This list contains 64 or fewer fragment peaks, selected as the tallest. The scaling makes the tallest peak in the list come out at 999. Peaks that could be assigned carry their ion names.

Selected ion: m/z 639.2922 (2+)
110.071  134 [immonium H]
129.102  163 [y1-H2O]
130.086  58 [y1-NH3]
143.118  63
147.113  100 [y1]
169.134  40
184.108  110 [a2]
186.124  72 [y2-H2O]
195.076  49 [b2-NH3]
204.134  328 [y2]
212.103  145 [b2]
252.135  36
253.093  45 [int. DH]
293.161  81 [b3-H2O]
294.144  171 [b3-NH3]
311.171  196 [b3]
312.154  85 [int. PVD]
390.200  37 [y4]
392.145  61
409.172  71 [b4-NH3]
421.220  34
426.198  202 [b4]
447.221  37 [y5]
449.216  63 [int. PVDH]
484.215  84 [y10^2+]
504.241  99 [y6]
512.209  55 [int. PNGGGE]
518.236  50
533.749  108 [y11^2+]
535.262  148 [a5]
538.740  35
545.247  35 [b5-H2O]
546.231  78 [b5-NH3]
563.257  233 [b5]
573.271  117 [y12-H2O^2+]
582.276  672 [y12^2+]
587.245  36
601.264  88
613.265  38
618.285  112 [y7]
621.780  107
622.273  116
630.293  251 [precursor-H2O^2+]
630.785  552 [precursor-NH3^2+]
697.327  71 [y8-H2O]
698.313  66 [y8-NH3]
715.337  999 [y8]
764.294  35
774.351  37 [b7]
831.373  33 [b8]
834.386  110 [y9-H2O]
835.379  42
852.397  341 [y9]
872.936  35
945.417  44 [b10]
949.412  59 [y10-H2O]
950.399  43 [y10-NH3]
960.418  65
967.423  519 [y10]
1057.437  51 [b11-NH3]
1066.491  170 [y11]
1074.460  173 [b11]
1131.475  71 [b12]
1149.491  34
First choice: NPVDHPNGGGEGK
Reliability: 90%
Calculated mass: 1276.5796 Da
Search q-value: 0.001
From protein: Large ribosomal subunit protein uL2 (rplB, B2UMT7)
Neutral mass: 1276.570 Da
Peptide ends: one end was not made by the enzyme

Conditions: organism=Akkermansia muciniphila ATCC BAA-835. Enzymatic digestion was performed using trypsin. Tandem mass spectra were obtained on Orbitrap Exploris 480 by means of HCD fragmentation.